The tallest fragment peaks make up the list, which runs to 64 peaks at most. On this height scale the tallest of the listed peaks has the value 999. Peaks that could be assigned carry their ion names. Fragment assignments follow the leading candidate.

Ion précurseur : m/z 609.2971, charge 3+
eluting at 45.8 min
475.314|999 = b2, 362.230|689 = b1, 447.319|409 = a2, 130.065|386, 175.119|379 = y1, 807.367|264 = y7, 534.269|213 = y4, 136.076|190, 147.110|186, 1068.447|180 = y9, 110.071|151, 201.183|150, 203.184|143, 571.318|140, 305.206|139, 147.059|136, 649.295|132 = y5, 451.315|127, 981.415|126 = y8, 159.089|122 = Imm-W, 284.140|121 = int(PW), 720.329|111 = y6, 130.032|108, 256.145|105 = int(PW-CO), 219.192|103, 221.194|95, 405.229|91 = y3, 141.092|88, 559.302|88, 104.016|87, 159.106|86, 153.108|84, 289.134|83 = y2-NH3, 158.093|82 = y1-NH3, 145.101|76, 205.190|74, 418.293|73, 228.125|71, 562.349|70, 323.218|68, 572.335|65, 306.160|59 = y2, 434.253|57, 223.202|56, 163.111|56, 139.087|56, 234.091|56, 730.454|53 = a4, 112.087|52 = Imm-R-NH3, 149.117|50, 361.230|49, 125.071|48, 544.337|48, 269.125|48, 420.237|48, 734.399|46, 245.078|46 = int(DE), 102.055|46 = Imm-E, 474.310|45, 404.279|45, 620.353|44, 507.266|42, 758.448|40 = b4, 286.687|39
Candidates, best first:
1. (+304.21)-GLPWSC(+71.04)SADEVMR (0.90)
Modifications: an iTRAQ 8-plex tag on the N-terminus and propionamide on C6 | Formula: C71[13C]7H124N21[15N]O24S2 | Error: -6.1 ppm | Intensity explained: 54% | Backbone bonds with an ion: 11 of 12 | Neutral mass: 1824.869 Da

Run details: The sample material stems from Capra hircus. Recorded for this sample: strain: Anhui white goat; material: ovary; itraq mix: prepubertal and pubertal ovaries. Digestion enzyme: trypsin. The instrument was Q Exactive HF.